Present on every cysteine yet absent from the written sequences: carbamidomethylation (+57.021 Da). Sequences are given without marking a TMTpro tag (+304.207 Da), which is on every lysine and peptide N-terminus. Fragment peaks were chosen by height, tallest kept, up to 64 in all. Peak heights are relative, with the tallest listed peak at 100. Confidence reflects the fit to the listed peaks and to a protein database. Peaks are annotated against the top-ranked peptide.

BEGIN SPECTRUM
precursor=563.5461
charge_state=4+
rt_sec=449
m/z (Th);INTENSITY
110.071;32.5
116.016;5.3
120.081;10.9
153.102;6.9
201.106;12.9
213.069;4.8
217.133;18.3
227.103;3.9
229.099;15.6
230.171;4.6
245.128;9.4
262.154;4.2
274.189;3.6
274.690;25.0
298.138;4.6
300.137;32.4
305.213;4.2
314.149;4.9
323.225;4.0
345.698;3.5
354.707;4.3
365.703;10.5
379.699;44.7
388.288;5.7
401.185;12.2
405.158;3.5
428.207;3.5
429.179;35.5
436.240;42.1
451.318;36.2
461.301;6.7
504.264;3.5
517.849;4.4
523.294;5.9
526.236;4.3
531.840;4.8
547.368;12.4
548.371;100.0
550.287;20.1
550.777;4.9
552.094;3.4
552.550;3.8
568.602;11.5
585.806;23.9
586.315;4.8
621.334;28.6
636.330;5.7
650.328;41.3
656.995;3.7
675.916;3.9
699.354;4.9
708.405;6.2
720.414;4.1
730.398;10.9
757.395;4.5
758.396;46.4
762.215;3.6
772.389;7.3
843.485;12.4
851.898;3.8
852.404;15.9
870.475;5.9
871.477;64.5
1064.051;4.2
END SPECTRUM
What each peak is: 451.318 is y1 +K; 548.371 is y2 +P; 274.690 is y2^2; 708.405 is y3 +C; 354.707 is y3^2; 461.301 is b2 +GV; 621.334 is b3 +C; 758.396 is b4 +H; 379.699 is b4^2; 871.477 is b5 +I; 436.240 is b5^2; 550.287 is b7^2 +PM; 585.806 is b8^2 +A; 650.328 is b9^2 +E; 772.389 is b11^2 +PF; 852.404 is b12^2 +C; 730.398 is a4; 843.485 is a5; 201.106 is int. PM-CO; 217.133 is int. PF-CO; 227.103 is int. EP; 229.099 is int. PM; 245.128 is int. PF; 298.138 is int. AEP; 300.137 is int. PMA; 405.158 is int. PFC; 429.179 is int. PMAE; 526.236 is int. PMAEP; 110.071 is H immonium; 120.081 is F immonium; 305.213 is intact tag
Best candidate: GVCHIPMAEPFCPK
Probability: 99%
Could also be: none
Modifications: only the fixed ones | Chemical formula: C88[13C]14H161N21[15N]4O25S3 | Theoretical neutral mass: 2250.1609 Da | Backbone bonds with an ion: 10 of 13 | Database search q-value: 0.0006 | Taxon: Homo sapiens

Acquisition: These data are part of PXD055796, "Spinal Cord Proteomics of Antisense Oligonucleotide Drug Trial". Biological source: Homo sapiens. Sample conditions: run type: fraction series; material: spinal cord tissue; extract: high-pH reversed-phase peptide fraction; fraction: 06. Proteolysis was carried out with trypsin. Mass spectrometer Orbitrap Astral, fragmentation HCD.